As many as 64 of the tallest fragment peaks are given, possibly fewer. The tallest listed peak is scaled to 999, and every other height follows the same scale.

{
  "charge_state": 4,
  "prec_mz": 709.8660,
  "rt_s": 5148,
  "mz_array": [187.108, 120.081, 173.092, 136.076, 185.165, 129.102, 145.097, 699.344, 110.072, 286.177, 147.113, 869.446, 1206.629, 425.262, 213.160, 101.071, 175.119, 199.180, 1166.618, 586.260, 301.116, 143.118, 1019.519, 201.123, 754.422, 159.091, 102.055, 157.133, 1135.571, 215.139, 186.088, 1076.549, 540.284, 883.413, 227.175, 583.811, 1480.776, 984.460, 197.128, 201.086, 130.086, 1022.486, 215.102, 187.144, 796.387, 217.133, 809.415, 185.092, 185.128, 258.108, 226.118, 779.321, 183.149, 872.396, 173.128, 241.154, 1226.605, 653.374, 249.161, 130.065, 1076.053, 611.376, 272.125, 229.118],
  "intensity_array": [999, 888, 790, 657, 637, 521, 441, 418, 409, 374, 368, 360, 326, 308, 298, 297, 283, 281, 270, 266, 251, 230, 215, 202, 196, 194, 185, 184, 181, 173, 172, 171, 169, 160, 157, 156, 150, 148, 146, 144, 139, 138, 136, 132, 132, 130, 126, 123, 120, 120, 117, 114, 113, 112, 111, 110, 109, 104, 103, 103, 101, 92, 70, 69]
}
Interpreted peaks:
| m/z | ion |
|---|---|
| 101.07 | imm(Q) |
| 110.07 | imm(H) |
| 120.08 | imm(F) |
| 145.10 | a_2 |
| 173.09 | b_2 |
| 175.12 | y_1 |
| 272.13 | int(VDG) |
| 286.18 | b_3 |
| 301.12 | int(DGQ) |
| 425.26 | y_3 |
| 540.28 | y_4 |
| 583.81 | y_10^2 |
| 653.37 | y_5 |
| 754.42 | y_6 |
| 809.42 | y_15^2 |
| 869.45 | y_7 |
| 1019.52 | y_18^2 |
| 1076.05 | y_19^2 |
| 1076.55 | y_19^2+i |
| 1166.62 | y_10 |
| 1480.78 | y_14 |
Likeliest peptide: TALVDGQIFC(cam)LHGGLSPSIDTLDHIR via the M+1 peak
Match confidence: likely
Not ruled out: TALVDGQ(deam)IFC(cam)LHGGLSPSIDTLDHIR - unlikely
The extra dalton could be deamidation or an isotope peak.

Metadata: Derived from Homo sapiens. Sample details: material: liver tissue; method: LC-MS/MS, Q Exactive HF. Fragment ions were generated by HCD.